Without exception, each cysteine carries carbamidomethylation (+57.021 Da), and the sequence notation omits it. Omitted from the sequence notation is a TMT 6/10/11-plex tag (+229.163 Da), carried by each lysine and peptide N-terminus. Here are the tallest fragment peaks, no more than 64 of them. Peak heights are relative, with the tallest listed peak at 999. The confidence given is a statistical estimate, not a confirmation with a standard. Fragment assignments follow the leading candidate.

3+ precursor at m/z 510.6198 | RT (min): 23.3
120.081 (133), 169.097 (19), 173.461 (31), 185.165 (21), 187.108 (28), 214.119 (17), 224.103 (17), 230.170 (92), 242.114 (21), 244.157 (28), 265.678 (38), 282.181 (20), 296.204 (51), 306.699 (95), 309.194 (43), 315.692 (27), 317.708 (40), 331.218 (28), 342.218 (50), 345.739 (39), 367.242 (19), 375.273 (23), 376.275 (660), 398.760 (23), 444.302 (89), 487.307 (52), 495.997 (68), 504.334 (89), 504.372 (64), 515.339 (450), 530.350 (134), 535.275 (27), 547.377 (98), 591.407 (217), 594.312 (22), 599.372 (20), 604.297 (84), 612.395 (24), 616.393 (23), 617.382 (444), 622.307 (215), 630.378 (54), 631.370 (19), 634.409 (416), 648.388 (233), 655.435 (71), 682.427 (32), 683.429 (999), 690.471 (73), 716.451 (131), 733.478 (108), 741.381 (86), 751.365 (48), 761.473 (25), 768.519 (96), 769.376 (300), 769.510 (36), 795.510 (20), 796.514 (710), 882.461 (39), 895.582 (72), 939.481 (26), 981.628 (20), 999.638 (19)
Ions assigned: y1 at 376.275; y2 at 504.334; y4 at 648.388; y5 at 761.473; b3 at 535.275; b4 at 622.307; b5 at 769.376; b6 at 882.461; b7 at 939.481; y2-NH3 at 487.307; y2-NH3++ at 244.157; y4-H2O at 630.378; y4-H2O++ at 315.692; b4-H2O at 604.297; b5-H2O at 751.365; a4 at 594.312; a5 at 741.381; immonium F at 120.081; whole tag at 230.170
Leading candidate: MSSSFLGSQK - 99%
Mods: only the fixed ones
Elemental formula: C61[13C]8H114N14[15N]2O20S
Calculated monoisotopic mass: 1528.8325 Da
Mass error: +3.3 ppm
Backbone bonds with an ion: 7 of 9
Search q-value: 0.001
From protein: Testis anion transporter 1 (SLC26A8, Q96RN1)
Position in protein: 832-841
Protein's organism: Homo sapiens
Precursor neutral mass: 1528.838 Da
Residues whose order the peaks leave open: M1-S3

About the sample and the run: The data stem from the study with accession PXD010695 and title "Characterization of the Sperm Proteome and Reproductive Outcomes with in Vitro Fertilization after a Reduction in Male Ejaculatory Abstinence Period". This sample is of Homo sapiens origin. Sample details: material: sperm from semen; clinical group: normal. Digested with trypsin. Run on Orbitrap Fusion, fragmented with HCD.